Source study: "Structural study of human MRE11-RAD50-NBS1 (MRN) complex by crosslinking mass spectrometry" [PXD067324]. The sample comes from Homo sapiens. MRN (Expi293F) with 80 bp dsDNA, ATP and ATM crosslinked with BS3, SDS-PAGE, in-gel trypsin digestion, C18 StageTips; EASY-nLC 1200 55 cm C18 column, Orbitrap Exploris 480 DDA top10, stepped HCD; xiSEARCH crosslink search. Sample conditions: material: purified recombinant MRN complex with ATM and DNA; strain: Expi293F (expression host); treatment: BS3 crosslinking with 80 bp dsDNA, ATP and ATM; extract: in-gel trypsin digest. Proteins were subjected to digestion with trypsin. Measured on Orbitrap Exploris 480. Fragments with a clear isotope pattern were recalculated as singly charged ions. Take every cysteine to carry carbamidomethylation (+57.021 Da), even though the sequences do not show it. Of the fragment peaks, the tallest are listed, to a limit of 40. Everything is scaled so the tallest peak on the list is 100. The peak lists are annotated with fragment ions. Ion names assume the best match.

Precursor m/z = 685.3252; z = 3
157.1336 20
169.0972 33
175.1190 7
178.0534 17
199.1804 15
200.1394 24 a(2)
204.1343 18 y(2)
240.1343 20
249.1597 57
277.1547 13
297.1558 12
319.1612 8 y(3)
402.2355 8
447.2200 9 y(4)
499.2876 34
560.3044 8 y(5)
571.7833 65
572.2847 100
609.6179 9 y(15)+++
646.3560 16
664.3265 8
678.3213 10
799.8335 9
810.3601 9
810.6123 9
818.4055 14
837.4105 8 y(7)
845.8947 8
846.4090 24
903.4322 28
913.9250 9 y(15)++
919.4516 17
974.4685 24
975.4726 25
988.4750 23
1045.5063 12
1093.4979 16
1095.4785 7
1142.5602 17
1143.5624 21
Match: NIHGYM(+15.99)KDIENYIQDGK (fairly high)
Modified residues: oxidation on M6
Theoretical neutral mass: 2052.9575 Da
Precursor error: -1.8 ppm
Share of listed intensity explained: 12%
Cleavages seen: 6 of 16
Observed mass: 2052.954 Da
Order not shown by the fragments: N1-I2, H3-E10, N11-Y12, G16-K17